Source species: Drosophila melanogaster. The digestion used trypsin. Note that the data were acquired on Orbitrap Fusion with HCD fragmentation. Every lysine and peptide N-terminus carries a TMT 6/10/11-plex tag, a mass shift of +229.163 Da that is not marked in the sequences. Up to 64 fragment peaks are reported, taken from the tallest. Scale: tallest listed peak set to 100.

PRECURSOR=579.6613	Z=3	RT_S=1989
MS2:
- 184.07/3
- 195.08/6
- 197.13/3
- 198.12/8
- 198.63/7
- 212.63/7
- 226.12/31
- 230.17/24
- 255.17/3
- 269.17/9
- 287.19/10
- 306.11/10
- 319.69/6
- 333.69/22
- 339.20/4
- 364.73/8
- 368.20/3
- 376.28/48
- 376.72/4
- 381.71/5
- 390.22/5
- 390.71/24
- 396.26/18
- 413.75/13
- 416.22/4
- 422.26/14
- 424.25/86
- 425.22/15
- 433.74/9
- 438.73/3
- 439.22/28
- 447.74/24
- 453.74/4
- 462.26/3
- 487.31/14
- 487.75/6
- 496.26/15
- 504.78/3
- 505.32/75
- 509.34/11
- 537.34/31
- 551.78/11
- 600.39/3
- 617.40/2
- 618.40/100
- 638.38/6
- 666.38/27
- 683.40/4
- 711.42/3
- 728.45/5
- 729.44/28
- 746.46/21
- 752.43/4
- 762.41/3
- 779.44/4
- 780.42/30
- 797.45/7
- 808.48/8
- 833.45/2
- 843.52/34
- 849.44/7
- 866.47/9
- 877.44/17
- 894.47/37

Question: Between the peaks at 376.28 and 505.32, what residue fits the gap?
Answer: Peak-to-peak difference 129.04; matches glutamate (E), residue mass 129.04.

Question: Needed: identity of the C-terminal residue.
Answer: Residue: lysine (K).

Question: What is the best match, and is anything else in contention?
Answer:
1. GHLENNPQLEK | secure, 99%

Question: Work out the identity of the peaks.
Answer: y1 (376.28) | y2 (505.32) | y3 (618.40) | y4 (746.46) | y5 (843.52) | y5(2+) (422.26) | b1 (287.19) | b2 (424.25) | b2(2+) (212.63) | b3 (537.34) | b3(2+) (269.17) | b4 (666.38) | b4(2+) (333.69) | b5 (780.42) | b5(2+) (390.71) | b6 (894.47) | b6(2+) (447.74) | b7(2+) (496.26) | y2-H2O (487.31) | y3-H2O (600.39) | y4-H2O (728.45) | y4-NH3 (729.44) | y4-H2O(2+) (364.73) | y5-NH3(2+) (413.75) | b5-H2O (762.41) | b5-H2O(2+) (381.71) | b6-NH3 (877.44) | b6-H2O(2+) (438.73) | b6-NH3(2+) (439.22) | b7-NH3(2+) (487.75) | b8-NH3(2+) (551.78) | a2 (396.26) | a3 (509.34) | a4 (638.38) | a5 (752.43) | a6 (866.47) | internal PQ-CO (198.12) | internal PQ (226.12) | internal PQL (339.20) | whole tag (230.17)

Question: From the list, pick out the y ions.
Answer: y1, y2, y3, y4 and y5.

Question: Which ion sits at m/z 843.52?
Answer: For m/z 843.52, the assignment is y5: the last 5 residues (PQLEK), charge 1+.

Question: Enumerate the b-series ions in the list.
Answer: b1, b2, b3, b4, b5, b6 and b7.

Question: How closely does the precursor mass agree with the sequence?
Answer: Error -0.1 ppm vs. calculated m/z 579.6614.